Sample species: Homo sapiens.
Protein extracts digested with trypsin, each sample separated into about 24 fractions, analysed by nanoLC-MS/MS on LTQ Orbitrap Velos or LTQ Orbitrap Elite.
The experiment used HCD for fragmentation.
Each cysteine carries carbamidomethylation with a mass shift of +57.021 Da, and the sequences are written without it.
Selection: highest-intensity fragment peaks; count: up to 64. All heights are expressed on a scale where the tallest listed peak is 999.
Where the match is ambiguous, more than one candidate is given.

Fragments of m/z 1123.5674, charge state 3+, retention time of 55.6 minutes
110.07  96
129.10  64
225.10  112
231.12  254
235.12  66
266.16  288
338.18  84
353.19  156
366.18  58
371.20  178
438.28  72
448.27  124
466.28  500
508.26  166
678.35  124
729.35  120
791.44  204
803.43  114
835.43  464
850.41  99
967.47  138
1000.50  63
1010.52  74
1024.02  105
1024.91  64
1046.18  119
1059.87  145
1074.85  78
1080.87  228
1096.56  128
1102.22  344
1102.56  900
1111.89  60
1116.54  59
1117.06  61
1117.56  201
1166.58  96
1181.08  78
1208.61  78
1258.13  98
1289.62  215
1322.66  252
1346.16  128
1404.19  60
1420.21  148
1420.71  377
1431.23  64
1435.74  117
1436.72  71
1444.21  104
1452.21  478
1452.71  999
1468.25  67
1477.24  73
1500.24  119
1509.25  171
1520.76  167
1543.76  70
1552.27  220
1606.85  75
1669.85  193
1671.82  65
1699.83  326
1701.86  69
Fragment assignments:
y3 371.20
y4 508.26
y10 1208.61
y11 1322.66
y12 1435.74
y14 1669.85
y14++ 835.43
y22++ 1289.62
y23++ 1346.16
y25++ 1452.21
y27++ 1552.27
b2 266.16
b3 353.19
b4 466.28
b6 678.35
b7 791.44
b10 1166.58
b13++ 729.35
b15 1699.83
b15++ 850.41
b17++ 967.47
b18++ 1024.02
b20++ 1116.54
y1-H2O 129.10
y14-CH4SO++ 803.43
y25-CH4SO++ 1420.21
y26-NH3++ 1500.24
y27-NH3++ 1543.76
b4-H2O 448.27
a15 1671.82
precursor-H2O+++ 1117.56
int HS 225.10
int PH 235.12
int HSL 338.18
imm(H) 110.07
y25-CH4SO++ iso1 1420.71
y25++ iso1 1452.71
Proposed peptides:
1) KHSLPDLPYDYGALEPHINAQIM[+15.9949]QLHHSK (0.99)
Modified residues: oxidation on M23
Chemical formula: C151H230N42O44S
Monoisotopic mass: 3367.6772 Da
Intensity explained: 66%
Backbone bonds with an ion: 14 of 28
Protein: Superoxide dismutase [Mn], mitochondrial (SOD2, P04179)
Protein's organism: Homo sapiens
Observed mass: 3367.680 Da
Residues whose order the peaks leave open: K1-H2, P5-D6, P8-D10, Y11-A13, L14-E15, P16-H17, Q21-L25, H27-K29